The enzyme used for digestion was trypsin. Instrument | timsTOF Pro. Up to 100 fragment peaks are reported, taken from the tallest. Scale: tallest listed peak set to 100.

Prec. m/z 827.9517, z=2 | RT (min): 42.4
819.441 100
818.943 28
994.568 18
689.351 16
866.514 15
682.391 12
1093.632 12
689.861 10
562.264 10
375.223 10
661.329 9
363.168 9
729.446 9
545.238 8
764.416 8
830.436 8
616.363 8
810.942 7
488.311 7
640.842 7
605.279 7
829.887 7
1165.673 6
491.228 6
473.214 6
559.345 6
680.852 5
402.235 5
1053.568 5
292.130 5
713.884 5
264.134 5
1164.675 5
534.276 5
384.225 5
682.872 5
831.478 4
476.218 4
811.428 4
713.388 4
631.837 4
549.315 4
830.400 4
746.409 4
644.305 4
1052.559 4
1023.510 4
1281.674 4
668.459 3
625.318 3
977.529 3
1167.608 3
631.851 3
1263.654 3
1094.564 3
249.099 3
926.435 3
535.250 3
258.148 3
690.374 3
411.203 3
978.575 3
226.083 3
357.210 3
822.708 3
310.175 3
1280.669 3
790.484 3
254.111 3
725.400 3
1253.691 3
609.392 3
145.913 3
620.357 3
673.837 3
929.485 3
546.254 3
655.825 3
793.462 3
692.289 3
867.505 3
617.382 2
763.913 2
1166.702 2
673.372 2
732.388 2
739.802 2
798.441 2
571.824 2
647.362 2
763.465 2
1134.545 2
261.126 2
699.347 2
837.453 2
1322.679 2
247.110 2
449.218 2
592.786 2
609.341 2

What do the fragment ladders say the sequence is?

Charge 2+ and m/z 827.9517 put the neutral mass of the precursor at 1653.889 Da.

y series, reading in from the C-terminus, initial value water plus a proton (19.018):
y ion 375.223: +356.205 = an unassigned stretch
y ion 488.311: +113.088 = L/I
y ion 559.345: +71.034 = A
y ion 616.363: +57.018 = G
y ion 729.446: +113.083 = L/I
y ion 866.514: +137.068 = H
y ion 994.568: +128.054 = Q
y ion 1093.632: +99.064 = V
y ion 1164.675: +71.043 = A
From the last y ion up to MH+: 490.22 = an unassigned stretch

From the N-terminus, the b series, with one proton (1.007) as its origin:
b2 292.130: +291.123 = possibly Q + Y
b3 363.168: +71.038 = A
b4 491.228: +128.060 = Q
b5 562.264: +71.036 = A
b6 661.329: +99.065 = V
b8 926.435: +265.106 = possibly H + Q
b ion 1280.669: +354.234 = an unassigned stretch
Gap from the last b ion to MH+ - H2O: 356.22 = an unassigned stretch

Partial sequence: <gap 291.123>AQAVQHLGAL<gap 356.205>. I and L are not distinguished.

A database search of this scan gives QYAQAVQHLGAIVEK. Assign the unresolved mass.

The gap of 291.123 is QY, calculated 291.122.
The gap of 356.205 is VEK, calculated 356.206.
Calculated mass 1653.884 Da; observed 1653.889 Da.

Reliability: 99%
Marked peaks:
258.148,y2-H2O
264.134,a2
292.130,b2
357.210,y3-H2O
363.168,b3
375.223,y3
473.214,b4-H2O
488.311,y4
491.228,b4
545.238,b5-NH3
559.345,y5
562.264,b5
616.363,y6
631.837,b12-H2O++
640.842,b12++
644.305,b6-NH3
661.329,b6
673.372,y13-H2O++
682.391,y13++
690.374,b13++
729.446,y7
763.913,y14++
818.943,precursor-H2O++
819.441,precursor-NH3++
866.514,y8
926.435,b8
977.529,y9-NH3
994.568,y9
1093.632,y10
1164.675,y11
1165.673,y11 iso1
1167.608,b11
1263.654,b12-NH3
1280.669,b12
1281.674,b12 iso1